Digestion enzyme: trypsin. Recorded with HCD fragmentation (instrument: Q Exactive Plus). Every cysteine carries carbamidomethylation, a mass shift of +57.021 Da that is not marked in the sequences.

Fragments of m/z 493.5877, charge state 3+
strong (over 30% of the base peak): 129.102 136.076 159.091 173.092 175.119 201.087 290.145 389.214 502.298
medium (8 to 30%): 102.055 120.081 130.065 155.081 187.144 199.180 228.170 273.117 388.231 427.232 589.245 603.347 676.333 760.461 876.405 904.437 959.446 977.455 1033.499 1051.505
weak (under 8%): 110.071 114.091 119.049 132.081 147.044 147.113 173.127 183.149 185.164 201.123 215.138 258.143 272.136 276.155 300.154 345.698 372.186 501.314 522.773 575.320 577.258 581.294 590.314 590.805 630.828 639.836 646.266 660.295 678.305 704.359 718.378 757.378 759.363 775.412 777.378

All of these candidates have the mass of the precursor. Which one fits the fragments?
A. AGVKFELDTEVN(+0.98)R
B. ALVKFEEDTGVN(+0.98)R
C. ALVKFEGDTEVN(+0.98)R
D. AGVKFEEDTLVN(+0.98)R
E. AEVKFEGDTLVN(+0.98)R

E fits best. The matched b and y ions number 4 for A, 5 for B, 4 for C, 9 for D and 15 for E.

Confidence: near certain, 99%
Fragment assignments:
- immonium E, 102.055
- immonium F, 120.081
- a2, 173.092
- y1, 175.119
- internal-TL-CO, 187.144
- b2, 201.087
- internal-TL, 215.138
- internal-VK, 228.170
- y2-H2O, 272.136
- y2-NH3, 273.117
- y2, 290.145
- b3, 300.154
- y3-NH3, 372.186
- y3, 389.214
- y4, 502.298
- b5, 575.320
- y10-H2O(2+), 581.294
- y5, 603.347
- y11-H2O(2+), 630.828
- y11(2+), 639.836
- b6, 704.359
- y6, 718.378
- y7-H2O, 757.378
- b8, 876.405
- y8, 904.437
- b9-H2O, 959.446
- b9, 977.455
- y9-H2O, 1033.499
- y9, 1051.505